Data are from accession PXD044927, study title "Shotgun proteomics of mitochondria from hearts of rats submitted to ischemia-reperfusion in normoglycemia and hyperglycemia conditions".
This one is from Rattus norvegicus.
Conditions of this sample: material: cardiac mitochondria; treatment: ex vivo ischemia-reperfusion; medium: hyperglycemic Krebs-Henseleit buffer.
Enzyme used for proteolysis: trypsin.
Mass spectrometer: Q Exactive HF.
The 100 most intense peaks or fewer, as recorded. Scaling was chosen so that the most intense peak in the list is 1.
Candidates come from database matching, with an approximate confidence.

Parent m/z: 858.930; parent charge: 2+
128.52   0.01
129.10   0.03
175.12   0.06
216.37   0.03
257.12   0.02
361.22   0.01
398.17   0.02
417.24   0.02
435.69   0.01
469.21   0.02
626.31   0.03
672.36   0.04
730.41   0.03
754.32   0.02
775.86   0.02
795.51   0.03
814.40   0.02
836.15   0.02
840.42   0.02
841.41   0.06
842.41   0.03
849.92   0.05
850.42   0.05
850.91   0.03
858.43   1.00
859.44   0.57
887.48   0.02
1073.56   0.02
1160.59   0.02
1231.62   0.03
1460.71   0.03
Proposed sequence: QQSAAASADSKPVDVSR (confident, 99%)
Explained intensity: 16%
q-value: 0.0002
Source protein: Aminoacyl tRNA synthetase complex-interacting multifunctional protein 1 (Aimp1, Q4G079)
Protein positions: 147-163
Species: Rattus norvegicus
Precursor neutral mass: 1715.845 Da
Stretches of unproven order: S3-A5, A8-D9, S10-K11, P12-D14, V15-S16
Peak annotations:
175.12: y1
361.22: y3
672.36: y6
887.48: y8
1073.56: y10
1160.59: y11
1231.62: y12
1460.71: y15
257.12: b2
398.17: b4-NH3
469.21: b5-NH3
849.92: precursor-H2O 2+
850.42: precursor-H2O 2+ M+1